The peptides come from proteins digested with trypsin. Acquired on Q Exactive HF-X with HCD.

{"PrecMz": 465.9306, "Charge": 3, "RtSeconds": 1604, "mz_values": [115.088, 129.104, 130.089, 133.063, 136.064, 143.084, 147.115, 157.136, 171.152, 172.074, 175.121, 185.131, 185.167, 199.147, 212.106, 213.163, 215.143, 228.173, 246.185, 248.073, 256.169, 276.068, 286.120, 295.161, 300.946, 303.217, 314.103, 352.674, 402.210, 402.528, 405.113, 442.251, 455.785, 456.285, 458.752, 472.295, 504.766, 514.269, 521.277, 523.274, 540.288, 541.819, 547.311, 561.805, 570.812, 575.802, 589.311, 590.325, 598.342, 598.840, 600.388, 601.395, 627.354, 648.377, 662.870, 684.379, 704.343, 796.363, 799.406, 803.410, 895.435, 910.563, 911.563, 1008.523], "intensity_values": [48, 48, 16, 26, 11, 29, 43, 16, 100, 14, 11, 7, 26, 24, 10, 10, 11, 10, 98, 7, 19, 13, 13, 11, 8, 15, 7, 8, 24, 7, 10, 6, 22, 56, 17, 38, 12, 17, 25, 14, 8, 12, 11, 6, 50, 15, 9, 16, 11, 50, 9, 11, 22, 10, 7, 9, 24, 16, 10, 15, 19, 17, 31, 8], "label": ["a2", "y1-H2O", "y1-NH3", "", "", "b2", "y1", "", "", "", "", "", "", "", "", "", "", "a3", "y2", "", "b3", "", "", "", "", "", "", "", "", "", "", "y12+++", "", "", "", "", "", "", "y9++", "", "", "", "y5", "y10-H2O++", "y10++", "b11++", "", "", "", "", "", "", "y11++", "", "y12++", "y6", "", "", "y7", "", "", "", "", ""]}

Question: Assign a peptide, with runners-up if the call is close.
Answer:
1) AAIVNKDHSVDVK (0.99)